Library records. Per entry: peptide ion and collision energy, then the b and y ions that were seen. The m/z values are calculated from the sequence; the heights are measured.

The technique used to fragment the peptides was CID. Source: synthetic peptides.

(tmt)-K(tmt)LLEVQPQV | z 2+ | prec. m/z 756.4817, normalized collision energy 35
246.145	10	y2
343.198	380	y3
471.256	30	y4
471.823	130	b4^2
521.357	130	b5^2
585.387	999	b6^2
587.428	50	b1
633.913	60	b7^2
697.942	659	b8^2
699.367	20	y6
700.512	30	b2
812.451	10	y7
813.596	60	b3
942.639	130	b4
1041.707	230	b5
1169.766	999	b6

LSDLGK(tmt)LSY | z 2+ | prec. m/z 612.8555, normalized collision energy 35
182.081	10	y1
201.123	20	b2
269.113	60	y2
316.150	60	b3
382.197	50	y3
422.260	90	b6^2
429.234	40	b4
455.284	50	y6^2
478.803	210	b7^2
486.256	20	b5
512.797	70	y7^2
522.319	999	b8^2
556.313	30	y8^2
739.455	40	y4
796.477	180	y5
843.514	150	b6
909.561	40	y6
956.598	120	b7
1024.588	20	y7
1043.630	10	b8

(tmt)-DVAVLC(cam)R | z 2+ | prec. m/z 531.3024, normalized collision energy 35
175.119	220	y1
274.155	90	y4^2
335.150	60	y2
345.197	689	b1
359.207	20	y6^2
444.266	260	b2
448.234	130	y3
515.303	460	b3
547.302	110	y4
614.371	999	b4
618.339	350	y5
717.408	909	y6
727.455	769	b5
887.486	280	b6

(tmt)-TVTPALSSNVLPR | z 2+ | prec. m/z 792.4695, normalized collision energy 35
272.172	40	y2
331.218	210	b1
385.256	30	y3
386.719	30	y7^2
430.286	240	b2
484.324	50	y4
527.306	10	y10^2
531.334	410	b3
577.830	10	y11^2
598.367	30	y5
627.364	10	y12^2
628.387	10	b4
685.399	40	y6
699.424	140	b5
772.431	120	y7
812.508	110	b6
885.515	50	y8
899.540	40	b7
956.552	40	y9
986.572	30	b8
1053.605	999	y10
1100.615	80	b9
1154.653	470	y11
1199.683	80	b10
1253.721	230	y12
1312.767	140	b11
1409.820	20	b12

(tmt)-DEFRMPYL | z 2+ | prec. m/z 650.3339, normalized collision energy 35
295.165	40	y2
345.197	240	b1
389.208	350	b4^2
392.218	130	y3
454.729	100	b5^2
474.240	320	b2
478.239	200	y7^2
503.255	80	b6^2
523.258	80	y4
584.787	999	b7^2
621.308	120	b3
679.360	30	y5
777.409	90	b4
826.428	410	y6
908.450	40	b5
955.471	230	y7
1168.566	10	b7

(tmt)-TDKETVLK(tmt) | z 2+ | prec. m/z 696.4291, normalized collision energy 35
331.218	10	b1
376.276	120	y1
489.360	70	y2
574.340	30	b3
588.428	999	y3
689.476	60	y4
703.382	30	b4
804.430	30	b5
818.518	30	y5
903.498	60	b6
946.613	10	y6
1016.583	80	b7

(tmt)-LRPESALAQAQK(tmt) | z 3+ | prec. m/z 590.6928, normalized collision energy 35
250.181	20	b2^2
288.189	20	y3^2
343.254	140	b1
352.219	20	y4^2
363.229	150	b4^2
376.276	480	y1
406.745	40	b5^2
442.264	160	b6^2
444.279	10	y6^2
499.355	659	b2
504.334	759	y2
534.324	999	b8^2
575.371	989	y3
598.353	899	b9^2
633.872	949	b10^2
697.901	430	b11^2
703.430	360	y4
714.412	20	y11^2
725.451	20	b4
774.467	170	y5
812.483	30	b5
883.520	70	b6
887.551	20	y6
958.588	20	y7
996.604	140	b7
1045.620	30	y8
1067.641	220	b8
1195.700	40	b9
1266.737	30	b10

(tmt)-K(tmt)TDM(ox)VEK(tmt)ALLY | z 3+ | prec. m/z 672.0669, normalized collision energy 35
294.218	24	b1^2
295.165	24	y2
344.742	24	b2^2
402.255	999	b3^2
475.773	71	b4^2
479.286	71	y4
525.307	83	b5^2
532.831	36	y7^2
587.428	59	b1
589.828	714	b6^2
606.349	59	y8^2
663.862	48	y9^2
688.476	12	b2
768.457	36	b7^2
803.503	71	b3
836.544	71	y5
860.518	83	b9^2
917.060	48	b10^2
965.587	71	y6
1064.655	24	y7
1211.691	131	y8

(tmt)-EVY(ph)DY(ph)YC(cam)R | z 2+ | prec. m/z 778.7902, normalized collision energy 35
335.150	90	y2
359.213	280	b1
428.638	20	y5^2
458.281	200	b2
498.213	110	y3
599.687	30	y7^2
701.311	200	b3
741.243	969	y4
816.338	999	b4
856.270	80	y5
1059.367	190	b5
1099.299	250	y6
1198.368	260	y7
1222.431	240	b6
1382.461	140	b7

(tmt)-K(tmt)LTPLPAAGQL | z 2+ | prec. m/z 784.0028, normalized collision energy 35
388.219	20	y4
506.352	440	b5^2
554.878	80	b6^2
556.309	629	y6
587.428	120	b1
590.397	689	b7^2
625.915	519	b8^2
654.426	260	b9^2
669.393	10	y7
700.512	130	b2
718.456	799	b10^2
766.446	130	y8
801.560	350	b3
867.493	60	y9
980.578	20	y10
1011.697	999	b5
1179.786	110	b7
1250.824	80	b8
1307.845	110	b9